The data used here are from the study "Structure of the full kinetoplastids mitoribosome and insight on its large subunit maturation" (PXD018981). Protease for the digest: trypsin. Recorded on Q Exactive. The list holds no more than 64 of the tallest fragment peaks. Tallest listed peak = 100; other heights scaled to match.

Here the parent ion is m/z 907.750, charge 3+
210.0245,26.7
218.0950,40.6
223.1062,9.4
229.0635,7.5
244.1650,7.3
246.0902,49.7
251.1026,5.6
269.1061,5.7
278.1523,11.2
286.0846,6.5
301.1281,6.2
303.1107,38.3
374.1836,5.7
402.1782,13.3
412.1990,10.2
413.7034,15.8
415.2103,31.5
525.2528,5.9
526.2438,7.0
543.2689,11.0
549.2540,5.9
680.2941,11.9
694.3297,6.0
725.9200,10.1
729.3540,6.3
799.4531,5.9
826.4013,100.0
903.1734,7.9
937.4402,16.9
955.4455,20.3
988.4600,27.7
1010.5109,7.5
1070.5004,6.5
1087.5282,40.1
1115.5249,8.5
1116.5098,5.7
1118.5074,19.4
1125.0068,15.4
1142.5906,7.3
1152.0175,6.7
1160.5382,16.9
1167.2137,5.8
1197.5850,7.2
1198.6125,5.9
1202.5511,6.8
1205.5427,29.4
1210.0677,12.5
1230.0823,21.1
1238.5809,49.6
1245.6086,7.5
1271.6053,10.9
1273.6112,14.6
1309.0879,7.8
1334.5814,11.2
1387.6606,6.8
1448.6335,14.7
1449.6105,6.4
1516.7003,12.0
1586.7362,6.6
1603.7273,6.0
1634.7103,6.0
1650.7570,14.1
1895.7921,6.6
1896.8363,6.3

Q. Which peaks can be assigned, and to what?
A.
ion	m/z
y2 +MK	278.1523
y3 +H	415.2103
y4 +Q	543.2689
y5 +W	729.3540
y6 +P	826.4013
y6++	413.7034
y7 +E	955.4455
y8 +Y	1118.5074
y9 +S	1205.5427
y10 +E	1334.5814
y11 +N	1448.6335
y12 +W	1634.7103
y17++	1125.0068
y18++ +A	1160.5382
y19++ +V	1210.0677
y20++ +G	1238.5809
b2 +NM	246.0902
b3 +G	303.1107
b4 +V	402.1782
b9	988.4600
b10 +V	1087.5282
b11 +W	1273.6112
b12 +N	1387.6606
b12++	694.3297
b13 +E	1516.7003
b14 +S	1603.7273
y4-NH3	526.2438
y7-H2O	937.4402
y17-NH3++	1116.5098
y18-NH3++	1152.0175
y20-NH3++	1230.0823
b2-NH3	229.0635
b3-NH3	286.0846
b10-NH3	1070.5004
a2	218.0950
a4	374.1836
internal SY-CO	223.1062
internal SY	251.1026
internal HM	269.1061
internal WN	301.1281
internal PWQ	412.1990
internal PWQH	549.2540
internal PWQHM	680.2941

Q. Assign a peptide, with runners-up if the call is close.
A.
1) NMGVAPRFDVWNESYEPWQHMK 0.99

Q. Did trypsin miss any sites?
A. Missed cleavages: 1; C-terminal to R7.

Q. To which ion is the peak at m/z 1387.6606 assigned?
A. Ion: b12. m/z: 1387.6606. Corresponds to the first 12 residues (NMGVAPRFDVWN), charge 1+.

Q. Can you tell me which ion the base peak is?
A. The ion y6 gives the peak at m/z 826.4013; it corresponds to the last 6 residues (PWQHMK), charge 1+.

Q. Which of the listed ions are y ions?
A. y2, y3, y4, y5, y6, y7, y8, y9, y10, y11, y12, y17, y18, y19 and y20.